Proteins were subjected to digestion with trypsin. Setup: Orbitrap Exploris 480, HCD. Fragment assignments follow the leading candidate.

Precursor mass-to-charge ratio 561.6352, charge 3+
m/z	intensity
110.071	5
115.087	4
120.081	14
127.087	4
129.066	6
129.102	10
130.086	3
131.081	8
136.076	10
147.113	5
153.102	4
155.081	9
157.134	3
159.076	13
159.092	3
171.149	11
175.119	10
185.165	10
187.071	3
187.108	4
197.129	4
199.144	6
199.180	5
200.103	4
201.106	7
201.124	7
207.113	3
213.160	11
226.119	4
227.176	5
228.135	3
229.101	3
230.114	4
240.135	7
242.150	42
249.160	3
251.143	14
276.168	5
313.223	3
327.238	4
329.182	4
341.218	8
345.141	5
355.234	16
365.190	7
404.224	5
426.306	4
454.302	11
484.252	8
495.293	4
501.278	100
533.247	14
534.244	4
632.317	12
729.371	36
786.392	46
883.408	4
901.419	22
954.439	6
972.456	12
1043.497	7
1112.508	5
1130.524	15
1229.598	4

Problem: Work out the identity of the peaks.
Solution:
175.119	y1 +R
276.168	y2 +T
404.224	y3 +Q
501.278	y4 +P
251.143	y4^2
632.317	y5 +M
729.371	y6 +P
365.190	y6^2
786.392	y7 +G
901.419	y8 +D
972.456	y9 +A
1043.497	y10 +A
1130.524	y11 +S
1229.598	y12 +V
129.066	b2 +GA
242.150	b3 +I
355.234	b4 +L
454.302	b5 +V
484.252	y4-17
883.408	y8-18
954.439	y9-18
1112.508	y11-18
327.238	a4
426.306	a5
127.087	int GP-28
131.081	int SA-28
155.081	int GP
159.076	int SA
171.149	int VV-28
185.165	int LV-28
187.071	int AD
187.108	int VS
199.144	int VV
199.180	int IL-28
201.106	int PM-28
213.160	int LV
226.119	int PQ
227.176	int IL
229.101	int PM
230.114	int QT
329.182	int VSAA
345.141	int SAAD

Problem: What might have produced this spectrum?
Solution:
- GAILVVSAADGPMPQTR, probability 99%

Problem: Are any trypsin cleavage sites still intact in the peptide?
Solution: None present.

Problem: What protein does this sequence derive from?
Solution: Elongation factor Tu (tuf, A0A857DGL7), residues 101 to 117.

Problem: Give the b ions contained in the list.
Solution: b2, b3, b4 and b5.